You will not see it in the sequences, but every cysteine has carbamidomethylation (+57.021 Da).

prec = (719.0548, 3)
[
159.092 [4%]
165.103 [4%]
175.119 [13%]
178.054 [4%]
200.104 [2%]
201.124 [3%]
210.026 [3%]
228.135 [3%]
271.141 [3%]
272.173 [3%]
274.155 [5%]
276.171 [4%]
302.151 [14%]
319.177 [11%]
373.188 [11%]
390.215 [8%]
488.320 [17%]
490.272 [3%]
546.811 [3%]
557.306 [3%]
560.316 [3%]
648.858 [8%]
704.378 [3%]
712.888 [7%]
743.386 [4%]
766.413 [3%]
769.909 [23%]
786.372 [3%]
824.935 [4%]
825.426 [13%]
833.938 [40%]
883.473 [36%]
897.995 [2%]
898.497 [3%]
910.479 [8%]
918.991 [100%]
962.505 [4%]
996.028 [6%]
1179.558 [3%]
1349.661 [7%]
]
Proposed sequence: FK[Carbamyl]AVQNQGFLGRYDLTVR
How sure: high
Modifications: carbamylation on K2
Share of listed intensity explained: 82%
Bond coverage: 11 of 17
Protein: Uncharacterized protein (NITINOP_1582, A0A0S4KTC6)
Taxon: Candidatus Nitrospira
Order taken from the database: F1-K2, G8-F9, G11-R12, Y13-D14, L15-V17
Fragment assignments:
918.991: y16(2+)
833.938: y14(2+)
883.473: y15(2+)
769.909: y13(2+)
488.320: y4
302.151: b2-NH3
175.119: y1
373.188: b3-NH3
319.177: b2
648.858: y11(2+)
910.479: y16-NH3(2+)
390.215: b3
712.888: y12(2+)
996.028: y17-NH3(2+)
962.505: y8-NH3
824.935: y14-H2O(2+)
228.135: int VQ
201.124: int TV
490.272: y8(2+)
546.811: y9(2+)
704.378: y12-NH3(2+)
766.413: y6

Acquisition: The biological source of the sample is Candidatus Nitrospira inopinata. Cells lysed in urea/thiourea, reduced with DTT, alkylated with iodoacetamide, trypsin digested, desalted on C18 ZipTips; nanoLC-MS on Q Exactive HF, Orbitrap MS 350-1550 m/z at 120,000 resolution. Digestion was done with trypsin. Mass spectrometer: Q Exactive HF. Fragmentation method: HCD.